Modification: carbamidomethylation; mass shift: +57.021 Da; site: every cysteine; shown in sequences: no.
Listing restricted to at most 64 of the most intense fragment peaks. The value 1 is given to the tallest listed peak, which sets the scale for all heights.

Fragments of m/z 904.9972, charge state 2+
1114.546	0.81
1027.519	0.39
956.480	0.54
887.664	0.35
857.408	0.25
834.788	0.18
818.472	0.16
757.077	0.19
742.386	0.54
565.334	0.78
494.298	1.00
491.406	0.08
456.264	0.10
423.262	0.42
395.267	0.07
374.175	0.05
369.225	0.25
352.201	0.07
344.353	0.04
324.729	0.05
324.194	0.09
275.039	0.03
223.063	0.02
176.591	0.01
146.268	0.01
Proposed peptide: QVLVAALSAVDGASASPPR
Probability: 90%
Alternative assignments: -
Modified residues: none; Calculated mass: 1807.9792 Da; Mass error: +0.4 ppm; Intensity explained: 79%; Bond coverage: 6 of 18; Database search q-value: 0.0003; Protein: Protein SEY1 homolog (BN1205_100080, A0A125YGV4); Protein positions: 821-839; Residues whose order the peaks leave open: Q1-L7, G12-S16, P17-R19
Labelled peaks: 494.298 [b5-NH3+]; 1114.546 [y12+]; 565.334 [b6-NH3+]; 956.480 [y10+]; 742.386 [y8+]; 423.262 [b4-NH3+]; 1027.519 [y11+]; 857.408 [y9+]; 369.225 [y3+]; 324.194 [b3-NH3+]; 352.201 [y3-NH3+]

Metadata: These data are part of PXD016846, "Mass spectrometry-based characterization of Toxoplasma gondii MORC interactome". Species in the dataset: Toxoplasma gondii RH and Toxoplasma gondii PRU. Sample details: genotype: HA-Flag-tagged MORC, ku80 knockout; material: parasite cell extract, affinity purified eluate gel band; treatment: anti-FLAG pull-down of MORC. Protein digestion was performed with trypsin.